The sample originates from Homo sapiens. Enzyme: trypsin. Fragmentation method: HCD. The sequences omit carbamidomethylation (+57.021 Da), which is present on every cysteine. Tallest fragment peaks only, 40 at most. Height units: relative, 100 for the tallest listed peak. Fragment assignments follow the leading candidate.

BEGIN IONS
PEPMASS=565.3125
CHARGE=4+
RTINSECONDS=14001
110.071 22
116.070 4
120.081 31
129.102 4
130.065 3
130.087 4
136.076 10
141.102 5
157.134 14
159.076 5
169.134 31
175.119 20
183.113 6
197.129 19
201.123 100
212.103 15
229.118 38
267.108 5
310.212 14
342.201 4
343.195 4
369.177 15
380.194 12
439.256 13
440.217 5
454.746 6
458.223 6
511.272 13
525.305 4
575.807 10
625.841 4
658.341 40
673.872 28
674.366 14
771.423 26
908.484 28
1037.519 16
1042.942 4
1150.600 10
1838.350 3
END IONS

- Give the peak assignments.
  175.119: y1+ +R | 511.272: y4+ +AQH | 658.341: y5+ +F | 771.423: y6+ +L | 908.484: y7+ +H | 454.746: y7++ | 1037.519: y8+ +E | 1150.600: y9+ +L | 575.807: y9++ | 673.872: y11++ +PV | 229.118: b2+ +DL | 458.223: b5+ +ASA | 369.177: b4-H2O+ | 440.217: b5-H2O+ | 201.123: a2+ | 159.076: internal AS | 169.134: internal PV-CO | 197.129: internal PV | 267.108: internal EH | 310.212: internal LPV | 342.201: internal ILD | 343.195: internal LASA | 380.194: internal LEH | 439.256: internal LDLP | 110.071: imm. H | 120.081: imm. F

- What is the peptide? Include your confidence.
  DLASAILDLPVLEHLFAQHR 0.99

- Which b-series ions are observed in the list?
  b2 and b5.

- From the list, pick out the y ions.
  y1, y4, y5, y6, y7, y8, y9 and y11.

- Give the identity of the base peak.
  The signal at m/z 201.123 is annotated a2+: the first 2 residues (DL), charge 1+, minus CO.